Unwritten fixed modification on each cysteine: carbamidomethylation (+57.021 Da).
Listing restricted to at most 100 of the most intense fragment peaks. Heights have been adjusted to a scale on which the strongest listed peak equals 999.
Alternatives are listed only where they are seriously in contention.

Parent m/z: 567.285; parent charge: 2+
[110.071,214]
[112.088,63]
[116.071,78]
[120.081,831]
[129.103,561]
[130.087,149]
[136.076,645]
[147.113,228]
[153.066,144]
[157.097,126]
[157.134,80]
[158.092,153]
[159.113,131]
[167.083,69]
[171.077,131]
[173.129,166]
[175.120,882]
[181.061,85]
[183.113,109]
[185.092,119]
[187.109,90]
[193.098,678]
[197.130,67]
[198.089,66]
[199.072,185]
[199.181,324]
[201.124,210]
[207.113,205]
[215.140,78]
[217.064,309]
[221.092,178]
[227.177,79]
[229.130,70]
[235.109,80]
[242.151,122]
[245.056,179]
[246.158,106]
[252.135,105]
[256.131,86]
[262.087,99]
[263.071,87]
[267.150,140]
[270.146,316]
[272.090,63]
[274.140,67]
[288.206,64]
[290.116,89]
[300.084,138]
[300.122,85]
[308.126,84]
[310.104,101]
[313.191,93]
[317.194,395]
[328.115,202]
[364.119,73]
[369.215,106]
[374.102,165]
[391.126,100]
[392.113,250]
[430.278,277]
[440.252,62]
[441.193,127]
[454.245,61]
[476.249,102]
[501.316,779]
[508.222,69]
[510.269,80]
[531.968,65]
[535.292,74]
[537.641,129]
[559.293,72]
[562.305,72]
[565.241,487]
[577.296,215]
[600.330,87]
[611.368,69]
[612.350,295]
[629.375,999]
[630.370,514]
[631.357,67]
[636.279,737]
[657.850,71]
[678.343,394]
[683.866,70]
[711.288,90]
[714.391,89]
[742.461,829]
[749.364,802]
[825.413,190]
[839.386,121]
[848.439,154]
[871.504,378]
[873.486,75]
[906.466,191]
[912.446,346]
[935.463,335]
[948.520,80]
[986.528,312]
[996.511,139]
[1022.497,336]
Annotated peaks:
175.120	y1 +R
246.158	y2 +A
317.194	y3 +A
430.278	y4 +I
501.316	y5 +A
629.375	y6 +Q
742.461	y7 +I
871.504	y8 +E
986.528	y9 +N(deam)
263.071	b2 +M(ox)N(deam)
392.113	b3 +E
158.092	y1-NH3
229.130	y2-NH3
612.350	y6-NH3
199.072	b2-CH4SO
245.056	b2-H2O
328.115	b3-CH4SO
374.102	b3-H2O
364.119	a3
313.191	int. IQA
112.088	immonium R-NH3
What it could be:
- M(ox)N(deam)EIQAIAAR: 99%
PTMs: oxidation on M1 and deamidation on N2
Formula: C46H80N14O17S
Calculated monoisotopic mass: 1132.5547 Da
Explained intensity: 32%
Cleavages seen: 9 of 9
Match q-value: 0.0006
Source protein: Laminin subunit beta-3 (LAMB3, Q13751)
Protein positions: 932-941
Species: Homo sapiens
Measured neutral mass: 1132.555 Da

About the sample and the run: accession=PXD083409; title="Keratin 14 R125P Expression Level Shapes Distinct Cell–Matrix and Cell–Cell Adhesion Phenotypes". The origin of the sample is Homo sapiens. The study asks how the expression level of the dominant keratin 14 R125P mutation, which causes epidermolysis bullosa simplex, reshapes the adhesome and matrisome. Integrin adhesion complexes were isolated from isogenic human keratinocyte lines expressing defined ratios of wild-type and mutant K14 and quantified by label-free spectral-count proteomics. Digest: trypsin. Instrument for these spectra: Q Exactive HF.